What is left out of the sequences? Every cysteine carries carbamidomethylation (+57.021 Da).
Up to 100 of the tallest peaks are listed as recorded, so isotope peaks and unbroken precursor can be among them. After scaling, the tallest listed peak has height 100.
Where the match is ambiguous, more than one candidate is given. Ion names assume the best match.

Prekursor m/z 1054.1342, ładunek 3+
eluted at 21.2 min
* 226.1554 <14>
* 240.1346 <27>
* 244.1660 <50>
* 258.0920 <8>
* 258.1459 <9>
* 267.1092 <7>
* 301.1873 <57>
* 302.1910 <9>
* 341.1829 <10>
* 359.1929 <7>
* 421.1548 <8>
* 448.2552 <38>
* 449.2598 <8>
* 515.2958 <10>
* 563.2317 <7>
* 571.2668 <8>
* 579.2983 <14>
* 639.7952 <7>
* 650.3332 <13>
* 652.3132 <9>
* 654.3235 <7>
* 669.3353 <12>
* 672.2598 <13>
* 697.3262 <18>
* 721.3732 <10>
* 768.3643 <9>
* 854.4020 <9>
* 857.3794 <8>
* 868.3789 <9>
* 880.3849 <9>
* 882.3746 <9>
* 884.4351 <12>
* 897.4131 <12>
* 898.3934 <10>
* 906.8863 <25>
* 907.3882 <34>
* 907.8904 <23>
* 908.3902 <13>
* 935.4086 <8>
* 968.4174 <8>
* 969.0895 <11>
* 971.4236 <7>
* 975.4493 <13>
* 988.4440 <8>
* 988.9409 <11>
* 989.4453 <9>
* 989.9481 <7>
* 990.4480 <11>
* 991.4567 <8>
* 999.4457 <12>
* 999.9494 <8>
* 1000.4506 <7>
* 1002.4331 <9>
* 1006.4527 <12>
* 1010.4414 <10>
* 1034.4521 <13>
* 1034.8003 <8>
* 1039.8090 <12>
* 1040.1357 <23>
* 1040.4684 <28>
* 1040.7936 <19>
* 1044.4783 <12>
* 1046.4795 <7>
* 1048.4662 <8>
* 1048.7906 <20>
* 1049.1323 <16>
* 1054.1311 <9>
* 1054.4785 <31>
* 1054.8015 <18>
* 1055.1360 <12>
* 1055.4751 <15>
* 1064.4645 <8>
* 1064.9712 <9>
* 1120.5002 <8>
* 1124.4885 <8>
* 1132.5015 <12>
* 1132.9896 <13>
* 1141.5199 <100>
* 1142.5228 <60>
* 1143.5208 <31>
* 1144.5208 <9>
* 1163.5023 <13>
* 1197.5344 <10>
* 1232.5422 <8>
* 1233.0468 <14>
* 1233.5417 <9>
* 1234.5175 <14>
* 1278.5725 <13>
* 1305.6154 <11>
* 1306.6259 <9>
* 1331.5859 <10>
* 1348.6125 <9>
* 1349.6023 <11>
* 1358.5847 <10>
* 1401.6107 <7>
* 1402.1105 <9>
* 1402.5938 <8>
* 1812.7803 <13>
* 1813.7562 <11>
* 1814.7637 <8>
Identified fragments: 244.1660 is y2, 301.1873 is y3, 448.2552 is y4, 579.2983 is y5, 650.3332 is y6, 721.3732 is y7, 884.4351 is y8, 1044.4783 is y9, 1141.5199 is y10, 571.2668 is y10++, 1278.5725 is y11, 639.7952 is y11++, 1812.7803 is y15, 906.8863 is y15++, 999.4457 is y17++, 1132.5015 is y19++, 1232.5422 is y21++, 1401.6107 is y25++, 968.4174 is y26+++, 258.1459 is b2, 359.1929 is b3, 697.3262 is b7, 768.3643 is b8, 897.4131 is b9, 1034.4521 is b10, 1163.5023 is b11, 1348.6125 is b13, 1010.4414 is b18++, 226.1554 is y2-H2O, 1124.4885 is y10-NH3, 240.1346 is b2-H2O, 341.1829 is b3-H2O, 1331.5859 is b13-NH3, 669.3353 is a7, 1048.4662 is prec-NH3+++, 1054.1311 is prec+++, 258.0920 is int PC, 267.1092 is int EH, 421.1548 is int PYC, 563.2317 is int PCYAA, 672.2598 is int PYCNH, 302.1910 is y3 iso1, 449.2598 is y4 iso1, 907.3882 is y15++ iso1, 907.8904 is y15++ iso2, 908.3902 is y15++ iso3, 999.9494 is y17++ iso1, 1000.4506 is y17++ iso2, 1142.5228 is y10 iso1, 1143.5208 is y10 iso2, 1144.5208 is y10 iso3, 1233.0468 is y21++ iso1, 1233.5417 is y21++ iso2, 1402.1105 is y25++ iso1
Rank 1: [+43.0058]-TLTSGGHAEHEGKPYCNHPCYAAMFGPK, very strong, 99%
Modified residues: carbamylation on the N-terminus | Formula: C136H198N40O42S3 | Intensity explained: 63% | Bond coverage: 18 of 27 | Organism: Homo sapiens

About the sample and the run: Sample source (organism): Homo sapiens. The sample: material: lung tissue; clinical group: lung squamous cell carcinoma tumor; method: label-free LC-MS/MS, Q Exactive, basic reversed-phase fractionation; fraction: bRPLC fraction 12. The digest was prepared with trypsin. MS2 fragmentation method: HCD.